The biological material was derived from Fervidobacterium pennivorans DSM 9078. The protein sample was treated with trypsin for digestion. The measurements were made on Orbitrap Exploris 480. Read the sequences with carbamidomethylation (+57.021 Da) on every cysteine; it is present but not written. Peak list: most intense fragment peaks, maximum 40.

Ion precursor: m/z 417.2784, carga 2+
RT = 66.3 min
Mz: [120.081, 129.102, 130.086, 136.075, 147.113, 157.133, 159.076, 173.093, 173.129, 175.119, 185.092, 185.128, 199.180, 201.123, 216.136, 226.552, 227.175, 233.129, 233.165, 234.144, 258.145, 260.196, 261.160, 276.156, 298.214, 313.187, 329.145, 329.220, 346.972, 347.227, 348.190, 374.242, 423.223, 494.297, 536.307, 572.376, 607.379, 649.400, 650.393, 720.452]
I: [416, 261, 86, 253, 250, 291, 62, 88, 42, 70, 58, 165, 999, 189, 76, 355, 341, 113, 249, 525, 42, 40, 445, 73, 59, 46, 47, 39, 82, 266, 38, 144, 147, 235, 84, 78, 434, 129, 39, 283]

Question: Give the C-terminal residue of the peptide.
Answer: K, that is, lysine.

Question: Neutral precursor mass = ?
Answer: 832.542 Da, calculated as (m/z − 1.00728) × 2.

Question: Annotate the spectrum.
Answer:
m/z 147.113: y1+
m/z 234.144: y2+
m/z 347.227: y3+
m/z 494.297: y4+
m/z 607.379: y5+
m/z 227.175: b2+
m/z 129.102: y1-H2O+
m/z 130.086: y1-NH3+
m/z 216.136: y2-H2O+
m/z 329.220: y3-H2O+
m/z 199.180: a2+
m/z 173.129: internal IS-CO
m/z 201.123: internal IS
m/z 233.165: internal IF-CO
m/z 261.160: internal IF
m/z 348.190: internal FIS
m/z 374.242: internal IIF
m/z 120.081: imm(F)

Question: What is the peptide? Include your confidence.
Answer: IIIFISK
Match probability: 99%
Other candidates: -

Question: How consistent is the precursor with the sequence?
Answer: The m/z should be 417.2784 in theory, so the error is 0.0 ppm.

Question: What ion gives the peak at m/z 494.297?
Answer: m/z 494.297 is y4+: the last 4 residues (FISK), charge 1+.

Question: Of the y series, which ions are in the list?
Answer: y1, y2, y3, y4 and y5.